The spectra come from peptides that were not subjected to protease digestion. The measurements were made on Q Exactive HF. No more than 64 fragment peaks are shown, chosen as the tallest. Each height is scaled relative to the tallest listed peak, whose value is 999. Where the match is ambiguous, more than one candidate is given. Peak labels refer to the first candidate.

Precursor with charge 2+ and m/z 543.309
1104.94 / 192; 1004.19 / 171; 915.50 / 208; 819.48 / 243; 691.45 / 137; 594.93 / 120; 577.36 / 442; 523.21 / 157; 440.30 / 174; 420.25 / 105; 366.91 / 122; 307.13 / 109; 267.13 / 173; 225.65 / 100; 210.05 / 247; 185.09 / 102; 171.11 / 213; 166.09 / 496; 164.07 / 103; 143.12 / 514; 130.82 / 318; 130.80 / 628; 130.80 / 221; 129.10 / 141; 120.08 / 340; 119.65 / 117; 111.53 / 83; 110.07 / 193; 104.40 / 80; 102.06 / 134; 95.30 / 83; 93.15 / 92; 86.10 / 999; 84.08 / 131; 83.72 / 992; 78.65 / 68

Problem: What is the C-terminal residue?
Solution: Residue: phenylalanine (F).

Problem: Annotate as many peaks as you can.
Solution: 166.09 -> y1 +F, 267.13 -> y2 +T, 915.50 -> y7, 171.11 -> b2 +AV, 440.30 -> b4 +LR, 577.36 -> b5 +H, 819.48 -> b7 +LE, 143.12 -> a2, 86.10 -> immonium L/I, 102.06 -> immonium E, 110.07 -> immonium H, 120.08 -> immonium F

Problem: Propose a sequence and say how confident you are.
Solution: AVLRHLETF
Probability correct: 0.99

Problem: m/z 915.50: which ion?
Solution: You are looking at y7 at m/z 915.50, which corresponds to the last 7 residues (LRHLETF), charge 1+.